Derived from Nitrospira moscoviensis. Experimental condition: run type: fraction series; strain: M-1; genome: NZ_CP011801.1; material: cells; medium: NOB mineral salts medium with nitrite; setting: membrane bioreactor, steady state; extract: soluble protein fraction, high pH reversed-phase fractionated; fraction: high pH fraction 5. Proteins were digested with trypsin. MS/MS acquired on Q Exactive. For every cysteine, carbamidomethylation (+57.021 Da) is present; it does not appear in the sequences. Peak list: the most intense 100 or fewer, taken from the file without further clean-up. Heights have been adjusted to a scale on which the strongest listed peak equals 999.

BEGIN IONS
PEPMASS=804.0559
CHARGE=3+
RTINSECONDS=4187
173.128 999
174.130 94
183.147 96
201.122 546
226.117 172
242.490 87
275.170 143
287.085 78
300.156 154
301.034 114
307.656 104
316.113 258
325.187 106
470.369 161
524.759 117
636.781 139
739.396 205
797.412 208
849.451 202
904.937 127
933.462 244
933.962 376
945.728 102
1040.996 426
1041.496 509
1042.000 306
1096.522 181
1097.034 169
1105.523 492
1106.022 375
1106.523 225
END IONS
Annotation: 849.451 = y7; 739.396 = y12 2+; 904.937 = y15 2+; 933.462 = y16 2+; 1040.996 = y18 2+; 1105.523 = y19 2+; 201.122 = b2; 1096.522 = y19-H2O 2+; 173.128 = a2; 174.130 = a2 iso1; 933.962 = y16 2+ iso1; 1041.496 = y18 2+ iso1; 1042.000 = y18 2+ iso2; 1106.022 = y19 2+ iso1; 1106.523 = y19 2+ iso2
Peptide matches:
* TVESQGSEDREPFVSLQQFAR | probable
Modified residues: none
Elemental formula: C103H160N30O37
Theoretical neutral mass: 2409.1561 Da
Mass error: -4.2 ppm
Intensity explained: 71%
Bond coverage: 6 of 20
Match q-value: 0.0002
Protein: Uncharacterized protein (NITMOv2_0210, A0A0K2G711)
Location: 206-226
Organism: Nitrospira moscoviensis
Order taken from the database: T1-V2, S4-Q5, S7-D9, R10-V14, S15-R21